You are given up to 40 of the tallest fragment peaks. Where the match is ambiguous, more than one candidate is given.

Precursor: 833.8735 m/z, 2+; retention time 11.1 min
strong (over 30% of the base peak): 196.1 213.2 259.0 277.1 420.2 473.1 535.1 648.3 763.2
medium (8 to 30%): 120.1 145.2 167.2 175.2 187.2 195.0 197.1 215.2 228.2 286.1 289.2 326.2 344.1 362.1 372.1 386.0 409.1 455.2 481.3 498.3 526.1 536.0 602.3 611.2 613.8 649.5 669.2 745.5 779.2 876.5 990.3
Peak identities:
175.2	y1 +R
420.2	y3 +NM
535.1	y4 +D
648.3	y5 +I
763.2	y6 +D
876.5	y7 +L
990.3	y8 +N
277.1	b2 +EM(ox)
289.2	y2-NH3
259.0	b2-H2O
372.1	b3-H2O
473.1	b4-H2O
362.1	a3
536.0	y4 M+1
649.5	y5 M+1
Peptide: EM(ox)LTADNLDIDNMR
Estimated confidence: almost certain
Alternative assignments: n/a
PTMs: oxidation on M2; Elemental formula: C66H111N19O27S2; Theoretical neutral mass: 1665.7338 Da; Mass error: -0.8 ppm; Backbone bonds with an ion: 8 of 13; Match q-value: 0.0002

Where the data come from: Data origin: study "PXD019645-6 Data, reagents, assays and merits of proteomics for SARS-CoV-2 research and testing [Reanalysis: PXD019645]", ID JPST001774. The proteins had been digested by trypsin. Acquired on Orbitrap Fusion Lumos. Low-resolution MS/MS; allow 0.5 m/z on fragment masses.